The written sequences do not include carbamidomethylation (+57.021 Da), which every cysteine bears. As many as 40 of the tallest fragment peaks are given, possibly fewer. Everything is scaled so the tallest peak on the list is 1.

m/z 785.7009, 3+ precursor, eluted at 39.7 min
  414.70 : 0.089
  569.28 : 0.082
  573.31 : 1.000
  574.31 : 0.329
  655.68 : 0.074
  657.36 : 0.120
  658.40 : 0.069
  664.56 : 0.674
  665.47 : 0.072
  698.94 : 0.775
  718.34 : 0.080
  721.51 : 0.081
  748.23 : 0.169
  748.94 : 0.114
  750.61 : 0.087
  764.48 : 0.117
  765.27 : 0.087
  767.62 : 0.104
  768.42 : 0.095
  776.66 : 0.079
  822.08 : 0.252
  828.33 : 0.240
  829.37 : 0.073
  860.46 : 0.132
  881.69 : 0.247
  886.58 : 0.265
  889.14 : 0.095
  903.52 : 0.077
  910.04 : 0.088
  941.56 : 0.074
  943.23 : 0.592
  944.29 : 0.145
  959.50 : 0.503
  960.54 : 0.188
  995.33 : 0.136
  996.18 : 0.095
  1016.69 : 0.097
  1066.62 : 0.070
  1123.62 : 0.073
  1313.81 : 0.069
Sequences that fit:
* EIEVLEFVPAADVDPM[Oxidation]M[Oxidation]FDR [fairly confident, 90%]
Backbone bonds with an ion: 5 of 19
Protein: Non-homologous end joining protein Ku (mku, P9WKD9)
Location: 89-108
Peak identities:
414.70  y6^2
657.36  b12^2
698.94  y12^2
748.23  y13^2
764.48  b14^2
822.08  y14^2
828.33  y6
829.37  y6 13C
860.46  b7
886.58  y15^2 or b16^2
941.56  b8-H2O
943.23  y7 or y16^2
959.50  b8
960.54  b8 13C
1313.81  b12

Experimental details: The sample originates from Mycobacterium tuberculosis variant bovis BCG. Recorded for this sample: strain: BCG; material: membrane vesicles; extract: SDS-PAGE in-gel tryptic digest. The enzyme used for digestion was trypsin. Spectra from LTQ Orbitrap Velos Pro. Fragment tolerance: 0.5 m/z.